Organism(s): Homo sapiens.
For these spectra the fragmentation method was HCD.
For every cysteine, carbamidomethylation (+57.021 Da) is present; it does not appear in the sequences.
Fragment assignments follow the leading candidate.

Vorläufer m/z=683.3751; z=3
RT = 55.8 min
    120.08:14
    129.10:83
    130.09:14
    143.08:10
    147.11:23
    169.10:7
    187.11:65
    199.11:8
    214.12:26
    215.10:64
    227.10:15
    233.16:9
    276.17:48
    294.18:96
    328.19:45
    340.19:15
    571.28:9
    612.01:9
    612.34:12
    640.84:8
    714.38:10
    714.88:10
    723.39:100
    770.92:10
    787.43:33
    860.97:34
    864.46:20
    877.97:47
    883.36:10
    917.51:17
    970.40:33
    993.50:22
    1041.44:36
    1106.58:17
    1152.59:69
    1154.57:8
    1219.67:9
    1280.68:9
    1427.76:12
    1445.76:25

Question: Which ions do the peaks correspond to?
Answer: 147.11 is y1, 294.18 is y2, 864.46 is y7, 993.50 is y8, 1106.58 is y9, 1219.67 is y10, 1445.76 is y12, 723.39 is y12²⁺, 787.43 is y13²⁺, 860.97 is y14²⁺, 917.51 is y15²⁺, 612.01 is y15³⁺, 215.10 is b2, 328.19 is b3, 877.97 is b15²⁺, 129.10 is y1-H2O, 130.09 is y1-NH3, 276.17 is y2-H2O, 1427.76 is y12-H2O, 714.38 is y12-H2O²⁺, 612.34 is b11-H2O²⁺, 187.11 is a2, 199.11 is int. PE-CO, 227.10 is int. PE, 340.19 is int. PEL, 120.08 is imm(F), 714.88 is y12-H2O²⁺+i

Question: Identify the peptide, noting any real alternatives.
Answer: DVIFKPELLEGIREDFK
Chance of being right: 99%
Also possible: none found